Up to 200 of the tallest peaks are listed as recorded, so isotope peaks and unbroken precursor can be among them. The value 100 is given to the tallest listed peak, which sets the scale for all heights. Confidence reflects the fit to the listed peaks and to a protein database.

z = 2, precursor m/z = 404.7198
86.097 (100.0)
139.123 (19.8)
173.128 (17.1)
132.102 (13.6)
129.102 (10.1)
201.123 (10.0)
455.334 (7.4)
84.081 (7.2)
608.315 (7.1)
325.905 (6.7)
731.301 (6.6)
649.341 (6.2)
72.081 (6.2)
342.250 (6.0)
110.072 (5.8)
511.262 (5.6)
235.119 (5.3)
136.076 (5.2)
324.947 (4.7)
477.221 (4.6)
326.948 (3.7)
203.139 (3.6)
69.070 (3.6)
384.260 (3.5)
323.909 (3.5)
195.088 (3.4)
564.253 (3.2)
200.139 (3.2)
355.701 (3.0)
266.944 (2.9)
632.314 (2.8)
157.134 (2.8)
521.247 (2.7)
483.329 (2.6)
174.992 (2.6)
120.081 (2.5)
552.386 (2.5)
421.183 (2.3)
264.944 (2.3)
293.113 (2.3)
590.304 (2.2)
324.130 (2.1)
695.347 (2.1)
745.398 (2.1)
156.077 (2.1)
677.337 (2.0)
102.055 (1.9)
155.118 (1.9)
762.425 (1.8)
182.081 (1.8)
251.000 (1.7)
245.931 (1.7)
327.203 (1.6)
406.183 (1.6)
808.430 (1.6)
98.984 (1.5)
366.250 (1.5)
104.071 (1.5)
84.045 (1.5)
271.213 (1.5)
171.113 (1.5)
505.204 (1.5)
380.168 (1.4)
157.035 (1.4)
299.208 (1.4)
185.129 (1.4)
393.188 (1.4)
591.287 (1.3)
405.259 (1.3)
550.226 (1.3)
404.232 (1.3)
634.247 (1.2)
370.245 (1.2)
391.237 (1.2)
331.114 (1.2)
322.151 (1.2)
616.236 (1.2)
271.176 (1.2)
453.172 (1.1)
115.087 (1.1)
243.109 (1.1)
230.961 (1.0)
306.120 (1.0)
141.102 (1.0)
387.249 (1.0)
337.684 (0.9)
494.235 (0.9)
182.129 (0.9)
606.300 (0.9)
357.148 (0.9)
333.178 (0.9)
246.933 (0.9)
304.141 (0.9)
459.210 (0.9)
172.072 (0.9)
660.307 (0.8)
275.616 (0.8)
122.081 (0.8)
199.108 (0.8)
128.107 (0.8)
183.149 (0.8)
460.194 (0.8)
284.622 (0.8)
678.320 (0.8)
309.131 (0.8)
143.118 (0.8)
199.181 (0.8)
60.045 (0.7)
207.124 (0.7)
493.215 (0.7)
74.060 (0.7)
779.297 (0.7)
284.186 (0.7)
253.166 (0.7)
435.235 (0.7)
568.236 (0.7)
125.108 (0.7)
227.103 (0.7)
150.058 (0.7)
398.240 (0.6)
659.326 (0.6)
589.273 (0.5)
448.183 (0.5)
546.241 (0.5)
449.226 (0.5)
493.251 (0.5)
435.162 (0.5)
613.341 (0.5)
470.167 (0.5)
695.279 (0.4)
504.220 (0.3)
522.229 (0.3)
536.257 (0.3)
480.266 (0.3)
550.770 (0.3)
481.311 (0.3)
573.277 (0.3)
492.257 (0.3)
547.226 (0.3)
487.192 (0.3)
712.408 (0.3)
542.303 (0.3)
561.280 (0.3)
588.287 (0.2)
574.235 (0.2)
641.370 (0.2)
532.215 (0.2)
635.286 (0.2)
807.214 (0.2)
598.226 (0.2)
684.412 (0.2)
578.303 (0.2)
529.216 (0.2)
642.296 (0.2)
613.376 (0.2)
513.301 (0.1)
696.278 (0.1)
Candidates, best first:
1. ISPHGNAL | 0.99
Chemical formula: C35H57N11O11; Theoretical neutral mass: 807.4239 Da; Mass error: +1.4 ppm; Matched intensity: 49%; Bonds covered: 7 of 7; Species: Homo sapiens; Measured neutral mass: 807.425 Da; Order not shown by the fragments: none
Explained peaks: 60.045 is imm(S), 86.097 is imm(L/I), 110.072 is imm(H), 132.102 is y1, 172.072 is int(GN), 173.128 is a2, 195.088 is int(HG), 201.123 is b2, 203.139 is y2, 207.124 is int(PH-CO), 235.119 is int(PH), 243.109 is int(GNA), 304.141 is int(SPH-H2O), 309.131 is int(HGN), 322.151 is int(SPH), 380.168 is int(HGNA), 406.183 is int(PHGN), 435.235 is b4, 477.221 is int(PHGNA), 492.257 is b5, 494.235 is y5-NH3, 511.262 is y5, 578.303 is a6, 588.287 is b6-H2O, 589.273 is b6-NH3, 591.287 is y6-NH3, 606.300 is b6, 608.315 is y6, 649.341 is a7, 659.326 is b7-H2O, 660.307 is b7-NH3, 677.337 is b7, 678.320 is y7-NH3, 695.347 is y7, 808.430 is precursor
Probable second peptide in the scan: LAKAVPEGHEY, 3+, precursor 405.21. Ions: 182.081 is y1, 185.129 is b2, 384.260 is b4, 448.183 is y3, 483.329 is b5, 505.204 is y4, 634.247 is y5, 731.301 is y6

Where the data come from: The study's record names Homo sapiens and Human immunodeficiency virus 1. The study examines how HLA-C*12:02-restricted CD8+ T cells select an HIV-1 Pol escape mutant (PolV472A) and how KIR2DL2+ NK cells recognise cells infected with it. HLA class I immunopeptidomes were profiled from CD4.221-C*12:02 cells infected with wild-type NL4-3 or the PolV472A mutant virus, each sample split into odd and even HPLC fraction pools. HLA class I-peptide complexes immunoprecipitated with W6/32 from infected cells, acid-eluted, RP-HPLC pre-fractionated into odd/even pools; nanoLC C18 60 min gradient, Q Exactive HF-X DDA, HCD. Conditions of this sample: strain: CD4.221-C*12:02; material: B lymphoblastoid cells; treatment: HIV-1 NL4-3 PolV472A infection; genotype: virus Pol V472A mutant; time: 3 days post infection; extract: HLA class I peptides (W6/32 immunoprecipitation); fraction: even fraction pool. The spectra come from peptides that were not subjected to protease digestion.